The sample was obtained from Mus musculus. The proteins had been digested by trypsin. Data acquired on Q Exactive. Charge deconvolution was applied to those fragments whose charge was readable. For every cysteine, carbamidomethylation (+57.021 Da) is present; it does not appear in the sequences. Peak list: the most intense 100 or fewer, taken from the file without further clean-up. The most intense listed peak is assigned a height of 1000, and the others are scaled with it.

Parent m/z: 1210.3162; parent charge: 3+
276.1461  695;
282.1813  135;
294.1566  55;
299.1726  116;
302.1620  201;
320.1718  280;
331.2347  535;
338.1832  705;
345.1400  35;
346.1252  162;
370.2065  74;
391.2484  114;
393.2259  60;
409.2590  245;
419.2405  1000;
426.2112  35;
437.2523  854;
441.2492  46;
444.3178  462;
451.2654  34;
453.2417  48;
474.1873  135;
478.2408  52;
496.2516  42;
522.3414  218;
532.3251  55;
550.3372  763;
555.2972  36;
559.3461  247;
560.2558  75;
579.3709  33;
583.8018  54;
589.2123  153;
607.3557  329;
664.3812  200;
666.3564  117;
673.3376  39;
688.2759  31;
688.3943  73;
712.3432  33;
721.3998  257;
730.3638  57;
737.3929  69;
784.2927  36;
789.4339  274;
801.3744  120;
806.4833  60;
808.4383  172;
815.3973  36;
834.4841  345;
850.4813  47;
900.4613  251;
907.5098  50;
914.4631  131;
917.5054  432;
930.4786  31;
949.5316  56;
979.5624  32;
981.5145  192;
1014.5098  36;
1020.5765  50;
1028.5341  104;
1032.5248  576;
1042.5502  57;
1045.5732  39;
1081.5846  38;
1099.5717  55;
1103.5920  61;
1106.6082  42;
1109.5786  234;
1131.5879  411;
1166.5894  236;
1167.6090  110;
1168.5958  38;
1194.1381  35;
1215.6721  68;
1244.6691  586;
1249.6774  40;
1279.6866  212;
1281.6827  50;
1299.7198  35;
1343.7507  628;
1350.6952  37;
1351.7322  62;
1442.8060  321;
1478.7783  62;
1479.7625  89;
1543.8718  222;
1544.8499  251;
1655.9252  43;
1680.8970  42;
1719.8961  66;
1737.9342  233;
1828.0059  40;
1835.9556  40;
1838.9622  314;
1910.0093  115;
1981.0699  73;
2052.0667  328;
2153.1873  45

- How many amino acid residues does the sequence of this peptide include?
  The peptide is 37 residues long.

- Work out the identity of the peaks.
  331.2347 y3
444.3178 y4
559.3461 y5
688.3943 y6
789.4339 y7
917.5054 y8
1032.5248 y9
1131.5879 y10
1244.6691 y11
1343.7507 y12
1442.8060 y13
1543.8718 y14
1680.8970 y15
1737.9342 y16
1838.9622 y17
1910.0093 y18
1981.0699 y19
2052.0667 y20
338.1832 b3
437.2523 b4
550.3372 b5
607.3557 b6
664.3812 b7
721.3998 b8
834.4841 b9
981.5145 b10
1109.5786 b12
555.2972 b12^2
1166.5894 b13
583.8018 b13^2
1279.6866 b14
1350.6952 b15
1478.7783 b16
1719.8961 b19
1249.6774 b27^2
900.4613 y8-NH3
1014.5098 y9-H2O
320.1718 b3-H2O
419.2405 b4-H2O
532.3251 b5-H2O
1045.5732 b12-CH4SO
1655.9252 b19-CH4SO
1828.0059 b21-CH4SO
409.2590 a4
522.3414 a5
806.4833 a9
1081.5846 a12
299.1726 int. AQV
345.1400 int. DQT
346.1252 int. TED
370.2065 int. GIAQ

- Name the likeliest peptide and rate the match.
  HVTVIGGGLM(+15.99)GAGIAQVAAATGHTVVLVDQTEDILAK (prob. 99%)

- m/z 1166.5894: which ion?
  mz=1166.5894; ion=b13; description=the first 13 residues (HVTVIGGGLMGAG), charge 1+